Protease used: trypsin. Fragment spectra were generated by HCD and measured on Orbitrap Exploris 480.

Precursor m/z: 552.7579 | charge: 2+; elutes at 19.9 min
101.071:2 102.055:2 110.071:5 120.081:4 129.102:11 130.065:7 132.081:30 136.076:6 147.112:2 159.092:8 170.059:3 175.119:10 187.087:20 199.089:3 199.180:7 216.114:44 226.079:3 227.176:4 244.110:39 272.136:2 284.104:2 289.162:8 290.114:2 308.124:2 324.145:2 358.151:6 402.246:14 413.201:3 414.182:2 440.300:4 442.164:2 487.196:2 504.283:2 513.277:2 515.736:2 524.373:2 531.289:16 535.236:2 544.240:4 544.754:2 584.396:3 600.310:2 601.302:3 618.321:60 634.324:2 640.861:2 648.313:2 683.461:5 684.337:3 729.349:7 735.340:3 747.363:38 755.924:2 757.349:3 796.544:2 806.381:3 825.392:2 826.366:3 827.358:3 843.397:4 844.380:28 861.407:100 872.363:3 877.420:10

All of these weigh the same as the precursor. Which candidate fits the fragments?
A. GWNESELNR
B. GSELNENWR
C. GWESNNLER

A, which is GWNESELNR. The matched b and y ions number 10 for A, 1 for B and 4 for C.

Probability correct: 99%
Identified fragments: {"861.407": "y7", "618.321": "y5", "216.114": "a2", "244.110": "b2", "747.363": "y6", "844.380": "y7-NH3", "531.289": "y4", "402.246": "y3", "175.119": "y1", "159.092": "Imm-W", "289.162": "y2", "729.349": "y6-H2O", "358.151": "b3", "843.397": "y7-H2O", "544.240": "precursor-NH3 2+", "102.055": "Imm-E", "272.136": "y2-NH3", "600.310": "y5-H2O", "513.277": "y4-H2O", "487.196": "b4", "515.736": "y8-NH3 2+"}